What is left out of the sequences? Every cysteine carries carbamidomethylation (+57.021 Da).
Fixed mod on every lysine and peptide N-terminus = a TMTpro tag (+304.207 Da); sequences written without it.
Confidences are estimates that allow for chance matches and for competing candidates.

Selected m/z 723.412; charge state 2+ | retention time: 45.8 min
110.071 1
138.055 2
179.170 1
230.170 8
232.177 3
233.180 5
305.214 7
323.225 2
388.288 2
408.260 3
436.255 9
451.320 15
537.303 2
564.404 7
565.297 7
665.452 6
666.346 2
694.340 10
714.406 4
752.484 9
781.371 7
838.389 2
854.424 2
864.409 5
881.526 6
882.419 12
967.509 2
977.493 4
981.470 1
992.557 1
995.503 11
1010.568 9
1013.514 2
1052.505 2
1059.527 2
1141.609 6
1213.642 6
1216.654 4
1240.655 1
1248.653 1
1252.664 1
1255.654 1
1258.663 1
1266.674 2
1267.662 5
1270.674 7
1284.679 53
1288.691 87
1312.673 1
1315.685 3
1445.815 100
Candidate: MEESTLK - firm, 99%
PTMs: only the fixed ones
Theoretical neutral mass: 1444.8093 Da
Backbone bonds with an ion: 6 of 6
Fragment matches:
ion	m/z
whole tag	305.214
a1	408.260
b1	436.255
y1	451.320
a2	537.303
y2	564.404
b2	565.297
y3	665.452
a3	666.346
b3	694.340
prec-H2O²⁺	714.406
y4	752.484
b4	781.371
a5	854.424
b5-H2O	864.409
y5	881.526
b5	882.419
a6	967.509
b6-H2O	977.493
y6-H2O	992.557
b6	995.503
y6	1010.568
prec	1445.815

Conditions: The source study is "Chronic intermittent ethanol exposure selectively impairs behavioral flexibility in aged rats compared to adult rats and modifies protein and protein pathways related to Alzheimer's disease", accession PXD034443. Organism of origin: Rattus norvegicus. Conditions of this sample: material: hippocampus; time: aged (70 weeks old at start); tmt mix: ethanol gavage and water gavage rats; fraction: 22. The peptides come from proteins digested with trypsin. The spectra were recorded on Q Exactive HF.